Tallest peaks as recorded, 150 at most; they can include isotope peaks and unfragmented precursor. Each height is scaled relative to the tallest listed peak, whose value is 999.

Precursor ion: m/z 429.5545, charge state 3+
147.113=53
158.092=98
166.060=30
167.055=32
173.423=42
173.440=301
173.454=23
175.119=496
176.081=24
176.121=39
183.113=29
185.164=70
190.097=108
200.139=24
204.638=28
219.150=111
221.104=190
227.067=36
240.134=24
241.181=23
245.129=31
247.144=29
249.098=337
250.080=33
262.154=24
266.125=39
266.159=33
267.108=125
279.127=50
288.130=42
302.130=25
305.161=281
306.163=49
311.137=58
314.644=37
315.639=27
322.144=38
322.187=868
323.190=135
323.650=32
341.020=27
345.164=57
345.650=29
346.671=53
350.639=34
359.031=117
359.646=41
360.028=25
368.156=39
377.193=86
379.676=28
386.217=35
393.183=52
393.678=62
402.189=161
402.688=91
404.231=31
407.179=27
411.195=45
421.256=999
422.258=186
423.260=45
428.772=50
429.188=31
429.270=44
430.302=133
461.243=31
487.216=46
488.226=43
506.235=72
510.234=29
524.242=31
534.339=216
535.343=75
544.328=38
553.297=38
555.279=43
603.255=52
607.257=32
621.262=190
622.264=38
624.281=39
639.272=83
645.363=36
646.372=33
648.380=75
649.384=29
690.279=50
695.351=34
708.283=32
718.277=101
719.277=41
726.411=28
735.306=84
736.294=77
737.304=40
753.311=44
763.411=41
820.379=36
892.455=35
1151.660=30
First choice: EHKEDNLVFR
P(correct): 99%
Runners-up: -
Modifications: none | Formula: C56H87N17O18 | Calculated mass: 1285.6415 Da | Bond coverage: 8 of 9 | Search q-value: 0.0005 | Protein: Hydrolase (CD630_20080, Q187X6) | Residues: 239-248 | Taxon: Clostridioides difficile | Order not fixed by the main ion series: E1-H2
Explained peaks: y1 175.119, y2 322.187, y3 421.256, y4 534.339, y5 648.380, y6 763.411, y7 892.455, b2 267.108, b4 524.242, b5 639.272, b6 753.311, y1-17 158.092, y2-17 305.161, y3-17 404.231, b2-18 249.098, b3-18 377.193, b4-18 506.235, b5-18 621.262, b5-18^2+ 311.137, b6-18 735.306, b6-17 736.294, b6-18^2+ 368.156, internal VF-28 219.150, internal VF 247.144, internal HK 266.159, internal KEDN 487.216, y1 13C 176.121, y2-17 13C 306.163, y2 13C 323.190, y3 13C 422.258, y3 13C2 423.260, y4 13C 535.343, b5-18 13C 622.264, y5 13C 649.384

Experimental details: Sample from Clostridioides difficile 630. Bait RNAs coupled to adaptor-biotin streptavidin Dynabeads M-270; lysate applied, washed, eluted with LDS sample buffer; LC-MS/MS on Orbitrap Fusion. The proteins had been digested by trypsin. The spectra come from Orbitrap Fusion, and fragmentation was by HCD.